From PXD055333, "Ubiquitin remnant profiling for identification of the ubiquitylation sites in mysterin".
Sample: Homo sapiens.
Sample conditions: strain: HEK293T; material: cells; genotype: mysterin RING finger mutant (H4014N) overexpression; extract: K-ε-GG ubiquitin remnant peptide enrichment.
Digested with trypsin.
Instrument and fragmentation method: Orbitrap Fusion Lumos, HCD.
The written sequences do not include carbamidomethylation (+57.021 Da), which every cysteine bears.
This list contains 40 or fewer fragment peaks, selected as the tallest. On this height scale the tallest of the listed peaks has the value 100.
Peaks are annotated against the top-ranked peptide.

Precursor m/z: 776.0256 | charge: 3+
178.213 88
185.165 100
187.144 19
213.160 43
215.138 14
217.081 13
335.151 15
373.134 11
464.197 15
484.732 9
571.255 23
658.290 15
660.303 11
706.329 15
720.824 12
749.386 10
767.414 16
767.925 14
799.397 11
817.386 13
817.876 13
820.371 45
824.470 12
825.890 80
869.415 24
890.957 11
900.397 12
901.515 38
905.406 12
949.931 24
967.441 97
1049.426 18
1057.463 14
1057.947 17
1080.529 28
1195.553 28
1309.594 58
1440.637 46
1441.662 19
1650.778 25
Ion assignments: a(2) 185.165, y(6) 967.441, y(12)++ 825.890, y(9) 1309.594, y(10) 1440.637, y(5) 820.371, b(2) 213.160, y(7) 1080.529, y(8) 1195.553, y(12) 1650.778, y(13)++ 869.415, b(5)-H2O 571.255, b(6)-H2O 658.290, y(2) 335.151, y(3) 464.197, y(4) 706.329, y(16)++ 1057.463, int(SE) 217.081, y(12)-NH3++ 817.386, y(10)++ 720.824
Hits:
1. VLSECSPLMNDIFNK(gg)ECR: almost certain, 99%
Chemical formula: C96H156N28O33S3
Precursor error: -0.1 ppm
Explained intensity: 65%
Protein match: Coatomer subunit beta (COPB1, P53618)
Position in protein: 619-636
Protein's organism: Homo sapiens
Measured neutral mass: 2325.055 Da